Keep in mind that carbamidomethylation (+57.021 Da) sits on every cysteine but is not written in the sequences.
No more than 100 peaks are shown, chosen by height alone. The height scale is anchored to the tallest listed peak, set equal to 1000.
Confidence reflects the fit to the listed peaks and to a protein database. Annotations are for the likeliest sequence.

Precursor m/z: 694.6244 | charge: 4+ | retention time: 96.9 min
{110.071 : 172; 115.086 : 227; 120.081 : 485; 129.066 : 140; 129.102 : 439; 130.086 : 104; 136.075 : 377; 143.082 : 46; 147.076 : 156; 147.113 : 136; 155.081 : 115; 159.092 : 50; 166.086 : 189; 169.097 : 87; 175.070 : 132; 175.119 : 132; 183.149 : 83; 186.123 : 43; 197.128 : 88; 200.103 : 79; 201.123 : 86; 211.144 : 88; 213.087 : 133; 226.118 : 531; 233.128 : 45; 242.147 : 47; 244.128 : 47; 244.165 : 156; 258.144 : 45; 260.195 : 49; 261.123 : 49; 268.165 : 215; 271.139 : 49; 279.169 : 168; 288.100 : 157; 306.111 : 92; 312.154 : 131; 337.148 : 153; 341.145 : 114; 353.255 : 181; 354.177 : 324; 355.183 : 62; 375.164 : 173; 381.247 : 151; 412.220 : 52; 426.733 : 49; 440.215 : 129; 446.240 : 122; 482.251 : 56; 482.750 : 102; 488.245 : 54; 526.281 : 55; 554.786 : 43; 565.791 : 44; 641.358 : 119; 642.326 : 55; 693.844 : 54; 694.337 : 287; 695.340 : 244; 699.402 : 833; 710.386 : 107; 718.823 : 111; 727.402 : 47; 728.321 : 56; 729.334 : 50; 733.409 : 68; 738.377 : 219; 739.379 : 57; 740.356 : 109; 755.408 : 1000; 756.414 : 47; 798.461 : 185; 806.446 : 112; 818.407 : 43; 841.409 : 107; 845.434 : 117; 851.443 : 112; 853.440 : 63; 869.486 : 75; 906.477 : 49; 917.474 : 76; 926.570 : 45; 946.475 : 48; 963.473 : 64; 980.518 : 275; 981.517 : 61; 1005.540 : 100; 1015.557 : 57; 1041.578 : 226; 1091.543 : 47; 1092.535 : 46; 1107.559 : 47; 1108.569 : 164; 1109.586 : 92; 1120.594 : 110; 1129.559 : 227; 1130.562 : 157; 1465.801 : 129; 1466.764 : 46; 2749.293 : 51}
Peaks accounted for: 110.07 = immonium H, 129.10 = y1-H2O, 130.09 = y1-NH3, 147.08 = a2, 147.11 = y1, 175.07 = b2, 260.20 = y2, 271.14 = int(AQA), 288.10 = b3-H2O, 306.11 = b3, 312.15 = int(VPD), 341.15 = int(PEN), 440.22 = int(VPEN), 699.40 = y6, 733.41 = y13 2+, 798.46 = y7, 926.57 = y8, 980.52 = b19-H2O 2+, 1041.58 = y9, 1465.80 = y13
Likeliest peptide: SSMAQALQTHGVVPDVIDKVPENVLK
Confidence: 0.90
Not ruled out: none in contention
Modified residues: none
Elemental formula: C121H203N33O39S
Monoisotopic mass: 2774.4637 Da
Mass error: +1.7 ppm
Share of listed intensity explained: 27%
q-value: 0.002
Species: Apis mellifera
Observed mass: 2774.468 Da
Cleavage: one end was not made by the enzyme
Stretches of unproven order: A4-V13, P14-I17, P21-V24

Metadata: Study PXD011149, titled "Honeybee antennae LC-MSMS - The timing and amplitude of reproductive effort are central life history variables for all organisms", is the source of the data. The sample is from Apis mellifera. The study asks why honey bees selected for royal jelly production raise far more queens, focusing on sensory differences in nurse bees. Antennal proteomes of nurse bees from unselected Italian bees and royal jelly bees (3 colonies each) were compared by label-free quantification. The digestion used trypsin. Spectrometer: Q Exactive.